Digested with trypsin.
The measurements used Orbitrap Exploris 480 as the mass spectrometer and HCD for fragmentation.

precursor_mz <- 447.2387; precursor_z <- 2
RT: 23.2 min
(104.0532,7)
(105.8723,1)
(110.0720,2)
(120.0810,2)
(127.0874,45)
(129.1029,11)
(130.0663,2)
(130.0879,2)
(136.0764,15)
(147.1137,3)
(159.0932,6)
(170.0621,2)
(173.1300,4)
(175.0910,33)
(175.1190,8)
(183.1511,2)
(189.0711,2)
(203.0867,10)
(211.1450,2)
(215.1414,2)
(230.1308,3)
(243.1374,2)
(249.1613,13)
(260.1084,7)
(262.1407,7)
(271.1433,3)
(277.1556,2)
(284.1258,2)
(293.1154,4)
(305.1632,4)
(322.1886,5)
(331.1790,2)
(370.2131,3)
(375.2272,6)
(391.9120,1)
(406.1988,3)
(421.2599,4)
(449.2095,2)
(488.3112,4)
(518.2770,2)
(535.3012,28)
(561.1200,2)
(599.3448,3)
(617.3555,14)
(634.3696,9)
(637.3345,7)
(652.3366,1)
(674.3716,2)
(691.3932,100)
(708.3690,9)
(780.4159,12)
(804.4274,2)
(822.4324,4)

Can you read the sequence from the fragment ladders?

Charge 2+ and m/z 447.2387 put the neutral mass of the precursor at 892.463 Da.

y-ion series, C-terminus onward, starting at 19.018 (water plus a proton):
y1 175.1190: +156.1012 = R
y2 322.1886: +147.0696 = F
y3 421.2599: +99.0713 = V
y4 535.3012: +114.0413 = N
y5 634.3696: +99.0684 = V
y6 691.3932: +57.0236 = G
y7 822.4324: +131.0392 = M
Remainder from the last y ion to MH+: 71.04 = A

Take a proton (1.007) as the start and read the b series from the N-terminus:
b2 203.0867: +202.0794 = possibly A + M, or C + V, or T + T (order not shown)
b3 260.1084: +57.0217 = G

So the match is AMGVNVFR, and its mass works out to 892.459 Da.

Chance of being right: 99%
Fragment annotation: M immonium = 104.0532 | F immonium = 120.0810 | a2 = 175.0910 | y1 = 175.1190 | internal MG = 189.0711 | b2 = 203.0867 | b3 = 260.1084 | internal GVN = 271.1433 | y2-NH3 = 305.1632 | y2 = 322.1886 | internal GVNV = 370.2131 | y3 = 421.2599 | y4-NH3 = 518.2770 | y4 = 535.3012 | y5 = 634.3696 | y6-NH3 = 674.3716 | y6 = 691.3932 | y7 = 822.4324
Probably mixed in: LYEILDK/2 at m/z 447.26, with y1 = 147.1137 | y2 = 262.1407 | b2 = 277.1556 | y3 = 375.2272 | b3 = 406.1988 | y4 = 488.3112 | y5 = 617.3555 | y6 = 780.4159